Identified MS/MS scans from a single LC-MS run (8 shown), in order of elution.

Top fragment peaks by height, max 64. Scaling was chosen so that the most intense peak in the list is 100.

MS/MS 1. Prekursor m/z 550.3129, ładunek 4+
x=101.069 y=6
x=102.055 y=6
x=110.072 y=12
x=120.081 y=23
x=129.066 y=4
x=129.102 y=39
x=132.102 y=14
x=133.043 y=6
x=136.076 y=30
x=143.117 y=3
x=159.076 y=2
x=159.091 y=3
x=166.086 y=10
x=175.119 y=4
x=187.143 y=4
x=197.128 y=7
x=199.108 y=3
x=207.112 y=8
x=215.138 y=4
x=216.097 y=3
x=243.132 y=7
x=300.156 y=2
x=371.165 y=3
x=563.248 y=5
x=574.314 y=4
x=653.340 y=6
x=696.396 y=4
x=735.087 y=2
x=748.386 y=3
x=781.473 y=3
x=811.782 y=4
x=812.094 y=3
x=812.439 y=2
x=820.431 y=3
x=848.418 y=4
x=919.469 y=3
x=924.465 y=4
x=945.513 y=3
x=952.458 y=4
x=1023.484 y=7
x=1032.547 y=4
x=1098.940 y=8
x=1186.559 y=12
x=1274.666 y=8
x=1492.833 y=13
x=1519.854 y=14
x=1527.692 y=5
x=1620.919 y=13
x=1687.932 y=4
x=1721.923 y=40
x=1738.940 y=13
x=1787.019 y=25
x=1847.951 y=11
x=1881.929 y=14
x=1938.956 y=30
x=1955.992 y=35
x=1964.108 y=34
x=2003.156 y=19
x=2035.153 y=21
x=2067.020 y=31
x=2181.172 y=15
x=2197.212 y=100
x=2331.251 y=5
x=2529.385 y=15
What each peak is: 175.119 -> y1, 696.396 -> y11^2+, 1492.833 -> y12, 1620.919 -> y13, 1964.108 -> y16, 2035.153 -> y17, 207.112 -> a2, 101.069 -> imm Q, 102.055 -> imm E, 110.072 -> imm H, 120.081 -> imm F, 136.076 -> imm Y
Candidate: YASQKKTFEINPRHPLIR
Confidence: 90%
Alternative assignments: none
Molecular formula: C100H160N30O26
Precursor mass error: +4.8 ppm
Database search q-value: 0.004
Source protein: Endoplasmin (Hsp90b1, P08113)
Observed mass: 2197.222 Da

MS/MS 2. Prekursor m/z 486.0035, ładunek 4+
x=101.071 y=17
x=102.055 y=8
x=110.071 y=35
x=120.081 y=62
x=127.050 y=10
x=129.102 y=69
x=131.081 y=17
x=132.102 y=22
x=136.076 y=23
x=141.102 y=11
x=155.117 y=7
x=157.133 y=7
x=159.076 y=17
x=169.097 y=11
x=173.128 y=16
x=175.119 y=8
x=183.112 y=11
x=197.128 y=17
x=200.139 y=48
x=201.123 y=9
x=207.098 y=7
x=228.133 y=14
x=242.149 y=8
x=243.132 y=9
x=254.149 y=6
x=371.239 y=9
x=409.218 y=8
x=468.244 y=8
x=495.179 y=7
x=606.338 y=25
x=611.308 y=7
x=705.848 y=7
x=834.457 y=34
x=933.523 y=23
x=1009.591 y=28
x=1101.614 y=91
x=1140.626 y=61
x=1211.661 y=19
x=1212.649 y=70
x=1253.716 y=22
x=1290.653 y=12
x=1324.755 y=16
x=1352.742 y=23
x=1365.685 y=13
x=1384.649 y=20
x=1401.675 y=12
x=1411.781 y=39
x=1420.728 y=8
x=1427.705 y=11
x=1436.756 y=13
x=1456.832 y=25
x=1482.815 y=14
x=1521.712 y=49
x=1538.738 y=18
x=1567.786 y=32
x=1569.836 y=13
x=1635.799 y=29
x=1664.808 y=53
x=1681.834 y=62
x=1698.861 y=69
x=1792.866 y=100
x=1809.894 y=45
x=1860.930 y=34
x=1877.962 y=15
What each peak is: 132.102 -> y1, 468.244 -> y15^4+, 159.076 -> b2, 409.218 -> b4, 1420.728 -> b12, 1567.786 -> b13, 1681.834 -> b14, 1809.894 -> b15, 242.149 -> y2-H2O, 243.132 -> y2-NH3, 254.149 -> b3-H2O, 1664.808 -> b14-NH3, 1792.866 -> b15-NH3, 131.081 -> a2, 101.071 -> imm Q, 110.071 -> imm H, 120.081 -> imm F, 136.076 -> imm Y
Candidate: ASLHGRIYC(cam)KPHFNQL
Confidence: 90%
Alternative assignments: none
Molecular formula: C87H133N27O22S
Precursor mass error: +0.5 ppm
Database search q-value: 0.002
Source protein: LIM domain and actin-binding protein 1 (Lima1, Q9ERG0)
Observed mass: 1939.985 Da

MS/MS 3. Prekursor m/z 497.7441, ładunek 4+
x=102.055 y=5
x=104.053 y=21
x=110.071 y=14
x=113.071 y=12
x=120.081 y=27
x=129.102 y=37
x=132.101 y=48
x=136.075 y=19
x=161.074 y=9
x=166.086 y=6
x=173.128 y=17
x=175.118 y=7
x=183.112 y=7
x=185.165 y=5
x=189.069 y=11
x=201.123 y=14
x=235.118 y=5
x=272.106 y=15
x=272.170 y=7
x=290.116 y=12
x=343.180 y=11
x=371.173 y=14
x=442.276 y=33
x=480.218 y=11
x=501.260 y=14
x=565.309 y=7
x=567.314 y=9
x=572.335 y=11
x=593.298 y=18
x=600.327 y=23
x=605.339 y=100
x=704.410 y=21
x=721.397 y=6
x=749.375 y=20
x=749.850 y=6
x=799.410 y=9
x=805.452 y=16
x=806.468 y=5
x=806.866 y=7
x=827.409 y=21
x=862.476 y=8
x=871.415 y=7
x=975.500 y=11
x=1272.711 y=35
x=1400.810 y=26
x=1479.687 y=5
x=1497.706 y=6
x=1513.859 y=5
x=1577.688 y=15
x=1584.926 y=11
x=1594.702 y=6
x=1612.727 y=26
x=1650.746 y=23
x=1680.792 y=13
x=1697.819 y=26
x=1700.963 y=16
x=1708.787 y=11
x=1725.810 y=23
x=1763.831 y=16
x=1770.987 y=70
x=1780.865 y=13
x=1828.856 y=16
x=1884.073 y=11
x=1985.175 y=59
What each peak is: 132.101 -> y1, 480.218 -> b4, 593.298 -> b5, 827.409 -> b7, 1497.706 -> b13, 1612.727 -> b14, 806.866 -> b14^2+, 1725.810 -> b15, 1479.687 -> b13-H2O, 1594.702 -> b14-H2O, 1708.787 -> b15-NH3, 565.309 -> a5, 1697.819 -> a15, 102.055 -> imm E, 104.053 -> imm M, 110.071 -> imm H
Candidate: LNDHIPHPEDKSNDLML
Confidence: 90%
Alternative assignments: none
Molecular formula: C85H134N24O29S
Precursor mass error: +0.2 ppm
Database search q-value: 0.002
Observed mass: 1986.947 Da

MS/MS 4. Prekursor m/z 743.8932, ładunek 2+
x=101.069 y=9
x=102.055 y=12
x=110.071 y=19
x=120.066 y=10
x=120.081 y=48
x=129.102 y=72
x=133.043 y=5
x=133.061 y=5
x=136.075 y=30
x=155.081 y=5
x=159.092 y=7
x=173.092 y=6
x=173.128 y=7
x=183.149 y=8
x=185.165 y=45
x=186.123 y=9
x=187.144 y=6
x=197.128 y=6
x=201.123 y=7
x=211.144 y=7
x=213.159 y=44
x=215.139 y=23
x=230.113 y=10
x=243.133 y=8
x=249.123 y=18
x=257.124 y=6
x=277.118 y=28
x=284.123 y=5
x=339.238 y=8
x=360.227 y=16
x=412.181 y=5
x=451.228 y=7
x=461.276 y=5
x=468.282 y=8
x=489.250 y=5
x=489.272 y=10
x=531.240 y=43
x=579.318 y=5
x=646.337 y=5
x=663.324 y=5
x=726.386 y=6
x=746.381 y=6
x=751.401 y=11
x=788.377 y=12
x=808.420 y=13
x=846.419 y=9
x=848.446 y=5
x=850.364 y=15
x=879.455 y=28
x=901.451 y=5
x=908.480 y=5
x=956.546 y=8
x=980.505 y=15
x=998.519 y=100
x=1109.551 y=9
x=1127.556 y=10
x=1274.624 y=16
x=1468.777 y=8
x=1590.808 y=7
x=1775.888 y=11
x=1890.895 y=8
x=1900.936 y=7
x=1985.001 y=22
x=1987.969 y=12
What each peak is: 120.066 -> y1, 531.240 -> y6, 788.377 -> y8, 901.451 -> y9, 451.228 -> y9^2+, 998.519 -> y10, 1127.556 -> y11, 1274.624 -> y12, 213.159 -> b2, 360.227 -> b3, 489.272 -> b4, 956.546 -> b8, 102.055 -> y1-H2O, 173.092 -> y2-H2O, 230.113 -> y3-H2O, 980.505 -> y10-H2O, 1109.551 -> y11-H2O, 185.165 -> a2, 461.276 -> a4, 155.081 -> int(PG), 183.149 -> int(PL-CO), 211.144 -> int(PL), 249.123 -> int(FE-CO), 277.118 -> int(FE), 284.123 -> int(EPG), 339.238 -> int(PLK), 412.181 -> int(PGEGA), 468.282 -> int(EPLK), 120.081 -> imm F
Candidate: LVFEPLKEPGEGAT
Confidence: 99%
Alternative assignments: none
Molecular formula: C68H107N15O22
Precursor mass error: +0.2 ppm
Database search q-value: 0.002
Observed mass: 1485.772 Da

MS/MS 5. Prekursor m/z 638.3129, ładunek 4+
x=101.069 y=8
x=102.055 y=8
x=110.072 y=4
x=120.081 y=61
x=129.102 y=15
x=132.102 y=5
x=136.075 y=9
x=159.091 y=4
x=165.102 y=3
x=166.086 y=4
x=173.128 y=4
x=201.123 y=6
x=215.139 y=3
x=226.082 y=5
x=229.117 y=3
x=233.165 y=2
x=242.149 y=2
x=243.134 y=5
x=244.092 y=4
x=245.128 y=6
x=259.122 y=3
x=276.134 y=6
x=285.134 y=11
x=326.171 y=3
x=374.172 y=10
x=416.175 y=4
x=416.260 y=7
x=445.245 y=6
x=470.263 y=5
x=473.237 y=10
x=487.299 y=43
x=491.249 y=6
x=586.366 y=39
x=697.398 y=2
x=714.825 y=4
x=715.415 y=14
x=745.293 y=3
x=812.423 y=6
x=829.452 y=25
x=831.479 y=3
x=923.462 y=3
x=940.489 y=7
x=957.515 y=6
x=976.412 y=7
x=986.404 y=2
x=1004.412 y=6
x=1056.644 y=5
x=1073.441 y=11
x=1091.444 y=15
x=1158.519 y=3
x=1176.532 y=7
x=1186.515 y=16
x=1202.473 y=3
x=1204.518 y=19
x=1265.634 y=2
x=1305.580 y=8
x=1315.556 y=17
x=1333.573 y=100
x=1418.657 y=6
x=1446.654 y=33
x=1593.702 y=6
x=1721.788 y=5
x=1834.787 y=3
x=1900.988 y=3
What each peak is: 132.102 -> y1, 416.260 -> y3, 487.299 -> y4, 586.366 -> y5, 715.415 -> y6, 829.452 -> y7, 957.515 -> y8, 285.134 -> b2, 416.175 -> b3, 1004.412 -> b8, 1091.444 -> b9, 1204.518 -> b10, 1333.573 -> b11, 1446.654 -> b12, 1721.788 -> b14, 242.149 -> y2-H2O, 243.134 -> y2-NH3, 697.398 -> y6-H2O, 812.423 -> y7-NH3, 940.489 -> y8-NH3, 986.404 -> b8-H2O, 1073.441 -> b9-H2O, 1186.515 -> b10-H2O, 1315.556 -> b11-H2O, 714.825 -> b12-H2O^2+, 976.412 -> a8, 1176.532 -> a10, 1305.580 -> a11, 1418.657 -> a12, 173.128 -> int(SL-CO), 201.123 -> int(SL), 226.082 -> int(NE-H2O), 229.117 -> int(EV), 244.092 -> int(NE), 276.134 -> int(FQ), 101.069 -> imm Q, 102.055 -> imm E, 110.072 -> imm H, 120.081 -> imm F
Candidate: FHMKDDTESLEIFQNEVARQL
Confidence: 99%
Alternative assignments: none
Molecular formula: C111H172N30O37S
Precursor mass error: +0.2 ppm
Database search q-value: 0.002
Source protein: Endoplasmic reticulum resident protein 44 (Erp44, Q9D1Q6)
Observed mass: 2549.222 Da

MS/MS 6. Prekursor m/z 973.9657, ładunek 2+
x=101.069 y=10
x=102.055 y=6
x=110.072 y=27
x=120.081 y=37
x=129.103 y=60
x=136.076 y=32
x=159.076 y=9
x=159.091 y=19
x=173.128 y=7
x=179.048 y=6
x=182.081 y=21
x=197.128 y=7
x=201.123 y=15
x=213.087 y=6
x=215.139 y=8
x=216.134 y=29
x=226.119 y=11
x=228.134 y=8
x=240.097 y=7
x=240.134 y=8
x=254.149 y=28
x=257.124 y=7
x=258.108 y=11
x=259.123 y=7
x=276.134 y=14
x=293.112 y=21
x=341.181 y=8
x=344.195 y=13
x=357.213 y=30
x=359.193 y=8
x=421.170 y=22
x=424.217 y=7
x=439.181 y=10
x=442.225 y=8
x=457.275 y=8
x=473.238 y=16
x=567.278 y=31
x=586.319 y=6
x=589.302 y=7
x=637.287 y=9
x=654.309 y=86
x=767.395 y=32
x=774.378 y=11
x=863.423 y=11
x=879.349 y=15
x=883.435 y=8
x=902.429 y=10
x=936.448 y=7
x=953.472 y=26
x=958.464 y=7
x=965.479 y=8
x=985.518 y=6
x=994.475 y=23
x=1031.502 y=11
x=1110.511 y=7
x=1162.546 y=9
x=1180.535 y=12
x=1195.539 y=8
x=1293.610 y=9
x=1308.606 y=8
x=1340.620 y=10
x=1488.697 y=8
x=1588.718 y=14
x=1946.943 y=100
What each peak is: 182.081 -> y1, 439.181 -> y3, 567.278 -> y4, 654.309 -> y5, 767.395 -> y6, 953.472 -> y7, 1340.620 -> y10, 1588.718 -> y12, 159.076 -> b2, 359.193 -> b4, 863.423 -> b8, 994.475 -> b9, 1180.535 -> b10, 1293.610 -> b11, 883.435 -> b15^2+, 293.112 -> y2-H2O, 421.170 -> y3-H2O, 637.287 -> y5-NH3, 936.448 -> y7-NH3, 1195.539 -> y9-NH3, 254.149 -> b3-H2O, 341.181 -> b4-H2O, 442.225 -> b5-H2O, 589.302 -> b6-H2O, 1162.546 -> b10-H2O, 173.128 -> int(SL-CO), 201.123 -> int(SL), 216.134 -> int(SK), 240.097 -> int(QE-H2O), 257.124 -> int(QQ), 258.108 -> int(QE), 276.134 -> int(FQ), 344.195 -> int(SKQ), 457.275 -> int(ISKQ), 473.238 -> int(SKQE), 102.055 -> imm E, 120.081 -> imm F, 136.076 -> imm Y, 159.091 -> imm W
Candidate: ASLSTFQQMWISKQEY
Confidence: 99%
Alternative assignments: none
Molecular formula: C88H131N21O27S
Precursor mass error: -3.9 ppm
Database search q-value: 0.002
Observed mass: 1945.917 Da

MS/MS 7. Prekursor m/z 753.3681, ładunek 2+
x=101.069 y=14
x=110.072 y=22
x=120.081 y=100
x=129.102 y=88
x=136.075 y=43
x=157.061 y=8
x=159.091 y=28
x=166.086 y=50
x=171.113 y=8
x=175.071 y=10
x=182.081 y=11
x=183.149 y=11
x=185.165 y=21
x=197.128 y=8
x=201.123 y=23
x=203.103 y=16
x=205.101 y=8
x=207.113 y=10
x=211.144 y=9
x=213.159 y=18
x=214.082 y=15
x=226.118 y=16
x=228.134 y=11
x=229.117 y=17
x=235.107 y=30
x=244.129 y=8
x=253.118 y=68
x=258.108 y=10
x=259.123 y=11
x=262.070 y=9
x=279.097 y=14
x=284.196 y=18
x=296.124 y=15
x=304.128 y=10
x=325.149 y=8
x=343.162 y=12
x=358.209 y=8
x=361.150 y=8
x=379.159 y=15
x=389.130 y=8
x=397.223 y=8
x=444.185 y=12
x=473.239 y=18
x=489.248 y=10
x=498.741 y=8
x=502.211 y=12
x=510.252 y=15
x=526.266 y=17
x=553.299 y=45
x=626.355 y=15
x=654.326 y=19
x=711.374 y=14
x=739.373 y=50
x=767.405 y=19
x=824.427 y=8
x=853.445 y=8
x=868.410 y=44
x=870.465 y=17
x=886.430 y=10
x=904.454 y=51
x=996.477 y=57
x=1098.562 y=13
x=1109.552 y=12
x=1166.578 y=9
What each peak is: 166.086 -> y1, 253.118 -> y2, 510.252 -> y5, 343.162 -> b3, 553.299 -> b5, 739.373 -> b6, 868.410 -> b7, 996.477 -> b8, 498.741 -> b8^2+, 1109.552 -> b9, 1166.578 -> b10, 235.107 -> y2-H2O, 379.159 -> y4-H2O, 325.149 -> b3-H2O, 157.061 -> int(SS-H2O), 171.113 -> int(IG), 175.071 -> int(SS), 183.149 -> int(PI-CO), 211.144 -> int(PI), 244.129 -> int(DK), 258.108 -> int(EQ), 397.223 -> int(PIW), 444.185 -> int(WEQ), 526.266 -> int(PIWE), 654.326 -> int(PIWEQ), 767.405 -> int(PIWEQI), 101.069 -> imm Q, 120.081 -> imm F, 159.091 -> imm W
Candidate: (ac)-GDKPIWEQIGSSF
Confidence: 99%
Alternative assignments: none
Molecular formula: C69H100N16O22
Precursor mass error: +1.2 ppm
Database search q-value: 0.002
Observed mass: 1504.722 Da

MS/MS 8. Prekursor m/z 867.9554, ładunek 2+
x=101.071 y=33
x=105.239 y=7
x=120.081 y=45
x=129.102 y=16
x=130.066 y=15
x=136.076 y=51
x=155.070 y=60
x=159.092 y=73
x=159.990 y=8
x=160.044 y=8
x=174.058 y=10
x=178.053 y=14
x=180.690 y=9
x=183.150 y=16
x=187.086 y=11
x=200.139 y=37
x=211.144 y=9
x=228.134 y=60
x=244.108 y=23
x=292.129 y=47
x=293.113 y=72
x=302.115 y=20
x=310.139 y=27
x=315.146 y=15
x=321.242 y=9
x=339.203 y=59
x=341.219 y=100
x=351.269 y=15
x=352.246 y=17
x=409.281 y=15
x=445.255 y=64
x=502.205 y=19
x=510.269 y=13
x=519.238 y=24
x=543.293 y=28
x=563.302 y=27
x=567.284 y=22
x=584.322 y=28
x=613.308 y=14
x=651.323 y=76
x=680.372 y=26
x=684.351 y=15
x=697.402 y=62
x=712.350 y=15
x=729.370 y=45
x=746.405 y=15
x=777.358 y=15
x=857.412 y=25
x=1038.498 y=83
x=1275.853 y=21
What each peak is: 310.139 -> y2, 1038.498 -> y8, 228.134 -> b2, 341.219 -> b3, 584.322 -> b5, 697.402 -> b6, 292.129 -> y2-H2O, 293.113 -> y2-NH3, 510.269 -> b4-NH3, 680.372 -> b6-NH3, 200.139 -> a2, 183.150 -> int(LP-CO), 211.144 -> int(LP), 244.108 -> int(WG), 315.146 -> int(WQ), 339.203 -> int(PLQ), 519.238 -> int(QFGW), 543.293 -> int(PLQFG), 729.370 -> int(PLQFGW), 101.071 -> imm Q, 120.081 -> imm F, 136.076 -> imm Y, 159.092 -> imm W
Candidate: NLLWGLPLQFGWQY
Confidence: 90%
Alternative assignments: none
Molecular formula: C87H119N19O19
Precursor mass error: +1.9 ppm
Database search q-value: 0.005
Observed mass: 1733.896 Da

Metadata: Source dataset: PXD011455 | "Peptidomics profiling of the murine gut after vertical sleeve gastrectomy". The analysed material came from Mus musculus. The study asks whether raised plasma GLP-1 and PYY after bariatric surgery come from changes in gut hormone production. Peptides were profiled in stomach, intestinal regions and pancreas of mice after vertical sleeve gastrectomy or sham surgery. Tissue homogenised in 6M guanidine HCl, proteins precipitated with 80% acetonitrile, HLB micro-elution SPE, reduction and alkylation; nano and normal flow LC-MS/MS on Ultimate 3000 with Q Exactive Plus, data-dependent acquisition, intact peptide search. The sample: extract: 80% acetonitrile supernatant, HLB solid phase extraction, reduced and alkylated peptides. Measurement was carried out with no protease digestion.